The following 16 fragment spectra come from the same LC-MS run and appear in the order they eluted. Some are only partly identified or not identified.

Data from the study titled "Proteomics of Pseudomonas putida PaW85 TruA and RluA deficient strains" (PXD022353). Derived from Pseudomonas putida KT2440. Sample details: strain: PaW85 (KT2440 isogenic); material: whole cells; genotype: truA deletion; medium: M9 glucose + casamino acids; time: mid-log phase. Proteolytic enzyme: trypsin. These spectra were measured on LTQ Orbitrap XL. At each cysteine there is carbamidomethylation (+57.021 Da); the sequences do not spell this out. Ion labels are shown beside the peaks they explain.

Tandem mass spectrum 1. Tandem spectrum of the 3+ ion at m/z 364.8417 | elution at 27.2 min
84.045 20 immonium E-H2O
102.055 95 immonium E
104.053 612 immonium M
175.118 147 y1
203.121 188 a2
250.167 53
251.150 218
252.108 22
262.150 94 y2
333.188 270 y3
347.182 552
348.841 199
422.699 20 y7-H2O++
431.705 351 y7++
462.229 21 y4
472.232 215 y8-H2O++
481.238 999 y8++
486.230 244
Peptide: MVRDEEASR (prob. 99%)

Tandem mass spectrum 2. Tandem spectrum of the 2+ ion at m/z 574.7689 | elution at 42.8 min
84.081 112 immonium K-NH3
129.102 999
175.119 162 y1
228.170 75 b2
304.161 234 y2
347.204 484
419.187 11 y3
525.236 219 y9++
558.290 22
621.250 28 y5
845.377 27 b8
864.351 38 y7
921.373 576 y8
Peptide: VKGGWSDDER (prob. 99%)

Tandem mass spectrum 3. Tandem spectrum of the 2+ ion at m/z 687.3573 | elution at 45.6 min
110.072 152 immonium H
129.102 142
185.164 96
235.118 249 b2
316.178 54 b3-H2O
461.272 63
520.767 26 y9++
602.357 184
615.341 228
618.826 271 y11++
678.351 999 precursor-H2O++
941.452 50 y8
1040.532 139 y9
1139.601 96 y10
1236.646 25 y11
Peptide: HPVVCSAHTPLR (prob. 90%)

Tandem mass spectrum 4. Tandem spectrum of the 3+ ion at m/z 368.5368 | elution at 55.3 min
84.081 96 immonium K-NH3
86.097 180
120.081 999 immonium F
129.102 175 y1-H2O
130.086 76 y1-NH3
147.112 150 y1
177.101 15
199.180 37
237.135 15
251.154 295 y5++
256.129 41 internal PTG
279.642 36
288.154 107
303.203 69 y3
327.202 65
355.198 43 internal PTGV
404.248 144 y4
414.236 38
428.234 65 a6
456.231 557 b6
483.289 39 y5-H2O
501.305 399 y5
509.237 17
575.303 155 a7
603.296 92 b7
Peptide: GRGGAGFPTGVK (prob. 90%)

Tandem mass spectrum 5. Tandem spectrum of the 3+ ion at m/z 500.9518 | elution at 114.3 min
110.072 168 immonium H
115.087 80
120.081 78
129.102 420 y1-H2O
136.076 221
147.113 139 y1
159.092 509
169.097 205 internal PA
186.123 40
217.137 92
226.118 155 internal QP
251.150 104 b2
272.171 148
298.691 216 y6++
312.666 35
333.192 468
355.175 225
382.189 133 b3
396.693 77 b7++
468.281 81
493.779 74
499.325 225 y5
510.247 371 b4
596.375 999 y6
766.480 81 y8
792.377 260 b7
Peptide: LHMQPQGLPPALAK (prob. 99%)

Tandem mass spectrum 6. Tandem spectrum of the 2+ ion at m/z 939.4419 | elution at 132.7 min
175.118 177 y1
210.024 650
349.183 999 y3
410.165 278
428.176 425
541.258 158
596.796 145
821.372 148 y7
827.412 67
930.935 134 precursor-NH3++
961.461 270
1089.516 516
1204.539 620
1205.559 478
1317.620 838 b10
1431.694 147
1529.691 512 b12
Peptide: YREFYGQLPYPDSSR (prob. 90%)

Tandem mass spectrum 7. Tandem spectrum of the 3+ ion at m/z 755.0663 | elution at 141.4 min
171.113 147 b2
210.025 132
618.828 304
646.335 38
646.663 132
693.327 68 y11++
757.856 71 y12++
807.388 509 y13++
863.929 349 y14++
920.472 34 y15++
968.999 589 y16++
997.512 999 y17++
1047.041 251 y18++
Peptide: GLVGPLIVEEREPTGFQHER (prob. 90%)

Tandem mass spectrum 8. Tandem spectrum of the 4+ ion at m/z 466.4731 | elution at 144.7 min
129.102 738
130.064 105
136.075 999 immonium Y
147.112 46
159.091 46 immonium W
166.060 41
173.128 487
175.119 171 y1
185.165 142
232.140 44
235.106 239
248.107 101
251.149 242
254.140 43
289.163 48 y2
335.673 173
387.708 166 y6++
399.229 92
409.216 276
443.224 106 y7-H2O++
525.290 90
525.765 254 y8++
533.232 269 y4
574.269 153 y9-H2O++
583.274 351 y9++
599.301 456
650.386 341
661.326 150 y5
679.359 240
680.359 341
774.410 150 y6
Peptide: GKYWYDFELKDENR (prob. 99%)

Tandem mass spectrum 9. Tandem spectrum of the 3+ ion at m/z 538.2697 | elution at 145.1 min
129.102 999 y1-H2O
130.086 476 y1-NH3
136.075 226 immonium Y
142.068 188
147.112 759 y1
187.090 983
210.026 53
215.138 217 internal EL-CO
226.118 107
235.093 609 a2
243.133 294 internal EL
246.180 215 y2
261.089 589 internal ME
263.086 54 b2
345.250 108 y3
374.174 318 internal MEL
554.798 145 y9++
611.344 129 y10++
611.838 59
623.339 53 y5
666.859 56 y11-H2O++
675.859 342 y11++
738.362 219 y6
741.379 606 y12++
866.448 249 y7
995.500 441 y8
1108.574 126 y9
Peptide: MMELIEKDYDVVK (prob. 99%)

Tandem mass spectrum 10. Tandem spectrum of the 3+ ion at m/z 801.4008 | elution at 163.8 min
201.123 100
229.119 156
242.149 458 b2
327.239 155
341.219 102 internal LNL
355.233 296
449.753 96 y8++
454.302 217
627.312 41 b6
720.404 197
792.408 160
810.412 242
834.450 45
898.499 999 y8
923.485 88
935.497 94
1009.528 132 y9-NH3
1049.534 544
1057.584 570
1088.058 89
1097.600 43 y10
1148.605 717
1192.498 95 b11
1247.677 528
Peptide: QLQDAAYEASDLAQPAQDLNLK (prob. 60%) / other (prob. 40%)
Likely co-fragmented peptide: AGLIVVNTNPLYTAR (2+), giving b4 355.233, b5 454.302, y6 720.404, y7 834.450, y8 935.497, y9 1049.534, y10 1148.605, y11 1247.677

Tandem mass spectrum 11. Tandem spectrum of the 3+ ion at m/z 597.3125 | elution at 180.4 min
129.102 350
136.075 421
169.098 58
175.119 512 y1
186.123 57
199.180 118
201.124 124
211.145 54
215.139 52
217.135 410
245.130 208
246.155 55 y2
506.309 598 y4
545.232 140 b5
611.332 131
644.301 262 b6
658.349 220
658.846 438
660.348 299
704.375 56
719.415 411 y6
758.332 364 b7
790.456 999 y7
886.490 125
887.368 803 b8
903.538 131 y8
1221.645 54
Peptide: ERGSDVNEIANVFLAR (prob. 99%)

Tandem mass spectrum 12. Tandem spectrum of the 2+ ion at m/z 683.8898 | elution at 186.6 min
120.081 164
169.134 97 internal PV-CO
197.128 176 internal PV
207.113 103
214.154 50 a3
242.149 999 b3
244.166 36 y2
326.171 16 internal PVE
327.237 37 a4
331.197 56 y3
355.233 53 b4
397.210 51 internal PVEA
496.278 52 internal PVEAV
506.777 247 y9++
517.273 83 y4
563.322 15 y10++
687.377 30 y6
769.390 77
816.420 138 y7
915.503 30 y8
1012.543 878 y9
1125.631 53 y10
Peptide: GAILPVEAVWSPK (prob. 99%)

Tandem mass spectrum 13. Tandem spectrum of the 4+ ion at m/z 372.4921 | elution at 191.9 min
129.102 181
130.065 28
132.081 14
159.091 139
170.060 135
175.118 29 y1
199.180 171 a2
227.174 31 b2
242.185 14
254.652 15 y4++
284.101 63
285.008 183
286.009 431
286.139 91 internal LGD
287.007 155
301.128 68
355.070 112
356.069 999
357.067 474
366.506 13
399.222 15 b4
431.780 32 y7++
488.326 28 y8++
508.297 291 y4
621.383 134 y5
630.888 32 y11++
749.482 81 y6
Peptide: LLGDILLKLPHVR (prob. 99%)

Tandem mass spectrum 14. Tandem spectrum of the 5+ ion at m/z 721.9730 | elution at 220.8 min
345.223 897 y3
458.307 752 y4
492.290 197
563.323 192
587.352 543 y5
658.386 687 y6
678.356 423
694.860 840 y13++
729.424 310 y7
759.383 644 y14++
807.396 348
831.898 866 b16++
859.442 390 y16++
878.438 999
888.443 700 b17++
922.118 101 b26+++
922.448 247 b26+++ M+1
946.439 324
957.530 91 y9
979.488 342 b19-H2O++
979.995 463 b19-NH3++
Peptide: AIATEEKLADAHPAEDLLSLEGMDKDLAAELAVR (prob. 90%)

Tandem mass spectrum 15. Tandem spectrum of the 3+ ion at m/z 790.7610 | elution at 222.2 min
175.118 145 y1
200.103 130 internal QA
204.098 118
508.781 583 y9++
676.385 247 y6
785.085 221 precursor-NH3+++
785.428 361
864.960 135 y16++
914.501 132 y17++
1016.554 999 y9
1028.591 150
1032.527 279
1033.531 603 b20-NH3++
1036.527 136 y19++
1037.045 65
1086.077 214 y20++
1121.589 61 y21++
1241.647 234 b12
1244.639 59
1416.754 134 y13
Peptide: KAVDEVQALTADLPKDLGSMLR (prob. 90%)

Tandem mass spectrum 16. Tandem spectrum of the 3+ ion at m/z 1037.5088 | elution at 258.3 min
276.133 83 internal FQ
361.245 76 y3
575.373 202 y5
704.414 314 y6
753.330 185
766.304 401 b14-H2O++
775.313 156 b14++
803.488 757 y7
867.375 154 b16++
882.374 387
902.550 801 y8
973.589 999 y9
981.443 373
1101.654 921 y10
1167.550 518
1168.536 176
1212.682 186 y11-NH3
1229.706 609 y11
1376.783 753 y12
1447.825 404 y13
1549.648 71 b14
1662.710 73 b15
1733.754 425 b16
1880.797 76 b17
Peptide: NAGDDSEQTRCDLSLAFQQAVVETLTIK selected as M+1 (prob. 90%)